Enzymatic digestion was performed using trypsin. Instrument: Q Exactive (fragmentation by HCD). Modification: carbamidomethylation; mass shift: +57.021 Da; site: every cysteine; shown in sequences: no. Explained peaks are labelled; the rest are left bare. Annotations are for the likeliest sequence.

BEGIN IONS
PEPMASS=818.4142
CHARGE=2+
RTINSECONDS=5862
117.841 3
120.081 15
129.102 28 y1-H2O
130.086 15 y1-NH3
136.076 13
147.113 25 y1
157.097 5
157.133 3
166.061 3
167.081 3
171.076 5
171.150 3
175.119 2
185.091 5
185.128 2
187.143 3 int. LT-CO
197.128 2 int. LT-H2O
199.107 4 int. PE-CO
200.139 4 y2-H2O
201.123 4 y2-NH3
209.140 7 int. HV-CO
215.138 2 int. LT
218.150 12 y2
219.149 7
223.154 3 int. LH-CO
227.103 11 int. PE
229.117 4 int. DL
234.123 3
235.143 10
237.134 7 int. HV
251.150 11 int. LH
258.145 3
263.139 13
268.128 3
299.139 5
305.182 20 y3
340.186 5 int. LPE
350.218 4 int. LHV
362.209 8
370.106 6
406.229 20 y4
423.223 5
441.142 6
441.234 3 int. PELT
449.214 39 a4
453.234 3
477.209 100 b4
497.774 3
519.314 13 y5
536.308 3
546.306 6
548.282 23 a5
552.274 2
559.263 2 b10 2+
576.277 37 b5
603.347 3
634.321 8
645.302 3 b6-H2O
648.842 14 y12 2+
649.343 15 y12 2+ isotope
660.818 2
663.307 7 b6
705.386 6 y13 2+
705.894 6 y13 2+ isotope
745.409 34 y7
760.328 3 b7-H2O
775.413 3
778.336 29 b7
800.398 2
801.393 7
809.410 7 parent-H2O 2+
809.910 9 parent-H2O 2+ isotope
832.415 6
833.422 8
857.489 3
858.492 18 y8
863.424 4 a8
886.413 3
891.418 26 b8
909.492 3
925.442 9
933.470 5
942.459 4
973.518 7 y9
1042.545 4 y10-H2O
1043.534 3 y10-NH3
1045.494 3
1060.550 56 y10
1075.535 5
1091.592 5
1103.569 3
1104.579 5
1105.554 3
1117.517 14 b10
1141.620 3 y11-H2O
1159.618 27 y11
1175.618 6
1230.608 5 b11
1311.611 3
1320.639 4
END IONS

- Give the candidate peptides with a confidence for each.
  (pyro)-QDLHVSDLPELTSAK
Estimated confidence: 99%
Another precursor seems to contribute: YVVVAGITPTPFGEGK (2+), giving b2 263.139, b3 362.209, y6 634.321, y8 832.415, y9 933.470, y11 1103.569